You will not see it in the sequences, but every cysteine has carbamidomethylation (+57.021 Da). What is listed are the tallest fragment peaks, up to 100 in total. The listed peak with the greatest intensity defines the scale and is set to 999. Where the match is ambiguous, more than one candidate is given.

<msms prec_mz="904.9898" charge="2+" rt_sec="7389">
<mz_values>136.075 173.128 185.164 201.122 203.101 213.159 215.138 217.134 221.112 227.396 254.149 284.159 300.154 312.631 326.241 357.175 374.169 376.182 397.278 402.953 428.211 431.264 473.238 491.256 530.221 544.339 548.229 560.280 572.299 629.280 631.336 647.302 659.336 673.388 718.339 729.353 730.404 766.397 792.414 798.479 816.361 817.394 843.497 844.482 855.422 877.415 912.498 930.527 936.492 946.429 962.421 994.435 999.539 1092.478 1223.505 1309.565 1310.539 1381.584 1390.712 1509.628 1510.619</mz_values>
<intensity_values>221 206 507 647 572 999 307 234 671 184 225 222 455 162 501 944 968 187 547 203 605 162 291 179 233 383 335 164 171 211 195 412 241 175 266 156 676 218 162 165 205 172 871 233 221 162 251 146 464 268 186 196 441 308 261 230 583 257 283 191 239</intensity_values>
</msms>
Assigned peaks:
221.112 → y2 +TT
792.414 → y7
213.159 → b2 +VI
326.241 → b3 +L
397.278 → b4 +A
544.339 → b5 +F
673.388 → b6 +E
730.404 → b7 +G
843.497 → b8 +I
930.527 → b9 +S
1390.712 → b13
203.101 → y2-H2O
912.498 → b9-H2O
999.539 → b10-H2O
185.164 → a2
300.154 → EGI internal
374.169 → PFE internal
376.182 → FEV internal
473.238 → PFEV internal
Candidate peptides: {"VILAFEGISSPFEVVTT": 0.99}
Modifications: none; Chemical formula: C85H133N17O26; Precursor error: +2.4 ppm; Explained intensity: 44%; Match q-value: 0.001; From protein: Neutral ceramidase (Asah2, Q9JHE3); Measured neutral mass: 1807.965 Da; Peptide ends: one end was not made by the enzyme

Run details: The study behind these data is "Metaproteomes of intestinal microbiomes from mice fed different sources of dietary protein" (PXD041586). Sample conditions: strain: C57BL/6J; material: feces; treatment: 20% casein protein diet. Digestion protease: trypsin. Note that the data were acquired on Q Exactive HF with HCD fragmentation.